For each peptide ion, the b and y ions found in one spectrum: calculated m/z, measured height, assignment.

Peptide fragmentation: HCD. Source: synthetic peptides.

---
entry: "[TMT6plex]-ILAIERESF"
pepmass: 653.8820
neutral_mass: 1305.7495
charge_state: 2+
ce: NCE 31
mass: [166.086, 253.118, 343.254, 382.161, 456.338, 463.305, 527.375, 527.827, 538.262, 571.343, 640.460, 667.305, 769.502, 780.389, 851.426, 964.510]
intensity: [240, 310, 960, 30, 480, 570, 670, 380, 430, 400, 770, 140, 480, 180, 410, 1000]
label: ["y1", "y2", "b1", "y3", "b2", "b6²⁺", "b3", "b7²⁺", "y4", "b8²⁺", "b4", "y5", "b5", "y6", "y7", "y8"]

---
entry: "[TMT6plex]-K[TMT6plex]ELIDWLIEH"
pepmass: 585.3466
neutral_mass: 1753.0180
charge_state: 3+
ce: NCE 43
mass: [156.077, 285.119, 294.218, 358.739, 398.203, 415.281, 471.823, 529.337, 587.428, 622.376, 678.918, 716.471, 829.555, 1057.666]
intensity: [380, 40, 20, 80, 10, 80, 50, 1000, 10, 140, 40, 20, 10, 60]
label: ["y1", "y2", "b1²⁺", "b2²⁺", "y3", "b3²⁺", "b4²⁺", "b5²⁺", "b1", "b6²⁺", "b7²⁺", "b2", "b3", "b5"]

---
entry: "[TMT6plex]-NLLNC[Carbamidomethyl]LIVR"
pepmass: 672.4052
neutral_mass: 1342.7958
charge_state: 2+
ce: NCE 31
mass: [175.119, 274.187, 344.213, 387.271, 457.297, 500.355, 570.381, 660.386, 684.424, 774.429, 844.455, 887.513, 957.539, 1000.597, 1070.623, 1169.691]
intensity: [1000, 110, 590, 70, 410, 80, 370, 110, 210, 330, 470, 520, 730, 490, 710, 560]
label: ["y1", "y2", "b1", "y3", "b2", "y4", "b3", "y5", "b4", "y6", "b5", "y7", "b6", "y8", "b7", "b8"]

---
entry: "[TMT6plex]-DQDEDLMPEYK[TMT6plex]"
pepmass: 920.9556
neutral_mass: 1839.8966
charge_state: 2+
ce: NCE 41
mass: [345.197, 376.276, 473.256, 539.339, 588.283, 668.382, 717.325, 765.434, 832.352, 896.475, 945.436, 1009.559, 1076.477]
intensity: [340, 190, 90, 180, 330, 30, 110, 250, 1000, 40, 180, 20, 50]
label: ["b1", "y1", "b2", "y2", "b3", "y3", "b4", "y4", "b5", "y5", "b6", "y6", "b7"]

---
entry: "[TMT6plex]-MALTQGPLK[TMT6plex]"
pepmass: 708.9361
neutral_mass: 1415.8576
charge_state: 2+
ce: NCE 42
mass: [361.211, 376.276, 432.248, 489.360, 545.332, 586.413, 643.434, 646.380, 771.493, 774.438, 831.460, 872.540, 928.512, 985.624, 1041.596, 1056.661]
intensity: [850, 790, 1000, 50, 490, 320, 510, 230, 90, 140, 150, 140, 10, 50, 20, 60]
label: ["b1", "y1", "b2", "y2", "b3", "y3", "y4", "b4", "y5", "b5", "b6", "y6", "b7", "y7", "b8", "y8"]

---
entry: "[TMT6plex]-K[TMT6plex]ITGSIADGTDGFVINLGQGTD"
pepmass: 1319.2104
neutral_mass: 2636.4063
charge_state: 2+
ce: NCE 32
mass: [235.092, 292.114, 420.173, 477.194, 587.428, 590.278, 700.512, 704.321, 759.432, 787.943, 801.560, 817.405, 858.581, 861.477, 911.012, 945.613, 967.554, 1024.575, 1058.697, 1081.117, 1109.628, 1129.734, 1173.657, 1202.168, 1244.761, 1252.692, 1402.831, 1517.858, 1574.879, 1721.947, 1821.016, 1934.100]
intensity: [20, 40, 80, 140, 140, 150, 100, 130, 390, 460, 80, 70, 40, 930, 1000, 100, 410, 470, 150, 260, 80, 130, 50, 30, 470, 20, 40, 140, 20, 70, 60, 30]
label: ["y2", "y3", "y4", "y5", "b1", "y6", "b2", "y7", "b11²⁺", "b12²⁺", "b3", "y8", "b4", "b13²⁺", "b14²⁺", "b5", "b15²⁺", "b16²⁺", "b6", "b17²⁺", "b18²⁺", "b7", "b19²⁺", "b20²⁺", "b8", "b21²⁺", "b10", "b11", "b12", "b13", "b14", "b15"]

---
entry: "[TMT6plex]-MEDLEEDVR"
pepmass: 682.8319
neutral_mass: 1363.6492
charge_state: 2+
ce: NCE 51
mass: [175.119, 274.187, 361.211, 389.214, 490.253, 605.280, 718.364, 760.384, 847.407]
intensity: [1000, 970, 140, 20, 130, 610, 60, 20, 30]
label: ["y1", "y2", "b1", "y3", "b2", "b3", "b4", "y6", "b5"]

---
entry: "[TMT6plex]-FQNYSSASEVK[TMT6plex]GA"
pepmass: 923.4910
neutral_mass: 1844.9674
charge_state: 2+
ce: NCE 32
mass: [377.239, 504.334, 505.297, 603.403, 619.340, 732.445, 782.403, 819.477, 850.456, 869.435, 878.967, 890.514, 956.468, 977.547, 1027.505, 1064.578, 1114.537, 1227.642, 1243.579, 1341.685, 1469.743]
intensity: [810, 840, 480, 510, 430, 180, 430, 290, 1000, 300, 350, 240, 150, 240, 180, 420, 90, 160, 220, 150, 90]
label: ["b1", "y3", "b2", "y4", "b3", "y5", "b4", "y6", "b11²⁺", "b5", "b12²⁺", "y7", "b6", "y8", "b7", "y9", "b8", "y10", "b9", "y11", "y12"]

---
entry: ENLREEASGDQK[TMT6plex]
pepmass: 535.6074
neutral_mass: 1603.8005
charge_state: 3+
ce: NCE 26
mass: [244.093, 252.671, 310.184, 338.695, 376.276, 382.211, 386.185, 417.730, 421.704, 465.220, 493.731, 504.334, 513.278, 551.244, 615.273, 619.361, 624.823, 642.321, 676.383, 681.365, 738.386, 763.415, 771.363, 842.400, 929.432, 986.454, 1101.481]
intensity: [140, 310, 170, 130, 1000, 240, 60, 40, 80, 70, 30, 610, 20, 90, 30, 220, 80, 40, 260, 90, 30, 150, 140, 330, 260, 170, 180]
label: ["b2", "y2²⁺", "y3²⁺", "y4²⁺", "y1", "y5²⁺", "b6²⁺", "y6²⁺", "b7²⁺", "b8²⁺", "b9²⁺", "y2", "b4", "b10²⁺", "b11²⁺", "y3", "y9²⁺", "b5", "y4", "y10²⁺", "y11²⁺", "y5", "b6", "b7", "b8", "b9", "b10"]

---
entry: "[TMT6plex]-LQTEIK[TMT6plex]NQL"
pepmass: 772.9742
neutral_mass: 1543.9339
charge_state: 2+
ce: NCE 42
mass: [343.254, 471.313, 572.361, 586.376, 643.398, 701.403, 731.461, 814.487, 844.545, 1074.636, 1202.694]
intensity: [703, 505, 341, 121, 77, 1000, 308, 319, 143, 77, 110]
label: ["b1", "b2", "b3", "b6²⁺", "b7²⁺", "b4", "y4", "b5", "y5", "y7", "y8"]

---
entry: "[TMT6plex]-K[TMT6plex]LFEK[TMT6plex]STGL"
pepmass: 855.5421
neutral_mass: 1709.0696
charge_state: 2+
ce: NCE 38
mass: [488.815, 587.428, 667.444, 700.512, 710.960, 734.461, 761.484, 789.995, 847.581, 863.504, 976.623, 1010.572, 1123.656]
intensity: [70, 1000, 490, 390, 420, 460, 380, 300, 260, 190, 410, 270, 330]
label: ["b4²⁺", "b1", "b5²⁺", "b2", "b6²⁺", "y5", "b7²⁺", "b8²⁺", "b3", "y6", "b4", "y7", "y8"]

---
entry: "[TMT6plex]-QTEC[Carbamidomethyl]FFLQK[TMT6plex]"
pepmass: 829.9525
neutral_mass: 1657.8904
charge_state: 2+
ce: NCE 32
mass: [358.229, 376.276, 459.276, 504.334, 588.319, 617.418, 748.350, 764.487, 895.418, 911.555, 1042.487, 1071.586, 1155.571, 1200.628, 1283.629, 1301.676]
intensity: [1000, 990, 260, 830, 540, 630, 560, 500, 710, 350, 870, 480, 610, 270, 440, 840]
label: ["b1", "y1", "b2", "y2", "b3", "y3", "b4", "y4", "b5", "y5", "b6", "y6", "b7", "y7", "b8", "y8"]

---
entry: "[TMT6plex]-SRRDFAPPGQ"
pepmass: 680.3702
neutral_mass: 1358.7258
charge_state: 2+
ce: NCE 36
mass: [147.076, 204.098, 301.151, 398.203, 446.254, 481.772, 530.298, 578.825, 607.336, 629.404, 744.431, 887.437, 891.500, 962.537]
intensity: [90, 30, 210, 1000, 60, 80, 150, 60, 180, 40, 100, 40, 60, 190]
label: ["y1", "y2", "y3", "y4", "b5²⁺", "b6²⁺", "b7²⁺", "b8²⁺", "b9²⁺", "b3", "b4", "y8", "b5", "b6"]

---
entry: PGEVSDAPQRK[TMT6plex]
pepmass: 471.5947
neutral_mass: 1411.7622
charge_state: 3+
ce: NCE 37
mass: [155.081, 284.124, 376.276, 379.248, 383.193, 414.766, 472.280, 515.796, 565.330, 629.851, 658.362, 757.488]
intensity: [210, 220, 100, 70, 30, 870, 80, 350, 290, 230, 1000, 20]
label: ["b2", "b3", "y1", "y4²⁺", "b4", "y5²⁺", "y6²⁺", "y7²⁺", "y8²⁺", "y9²⁺", "y10²⁺", "y4"]